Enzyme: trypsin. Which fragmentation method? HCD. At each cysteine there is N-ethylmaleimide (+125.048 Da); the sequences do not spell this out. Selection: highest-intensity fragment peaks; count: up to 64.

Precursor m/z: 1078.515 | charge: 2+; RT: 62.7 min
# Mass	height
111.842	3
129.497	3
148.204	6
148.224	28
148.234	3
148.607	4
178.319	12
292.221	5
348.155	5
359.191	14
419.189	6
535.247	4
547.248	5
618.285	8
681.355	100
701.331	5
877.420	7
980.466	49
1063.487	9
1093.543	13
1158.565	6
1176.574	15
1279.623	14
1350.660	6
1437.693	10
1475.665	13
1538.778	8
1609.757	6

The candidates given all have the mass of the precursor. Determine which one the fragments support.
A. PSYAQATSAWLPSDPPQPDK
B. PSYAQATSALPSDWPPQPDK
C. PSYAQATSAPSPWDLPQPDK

Final answer: A, PSYAQATSAWLPSDPPQPDK. Matching the b and y ions to the spectrum gives 15 for A, 13 for B and 12 for C.

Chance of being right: 99%
Fragment matches: y6 681.355, y9 980.466, b11 1176.574, y3 359.191, y11 1279.623, y10 1093.543, b14 1475.665, y13 1437.693, b10 1063.487, b6 618.285, y15 1609.757, b4 419.189, y12 1350.660, b11-18 1158.565, b5 547.248, b3 348.155, b7-18 701.331, PPQPD internal 535.247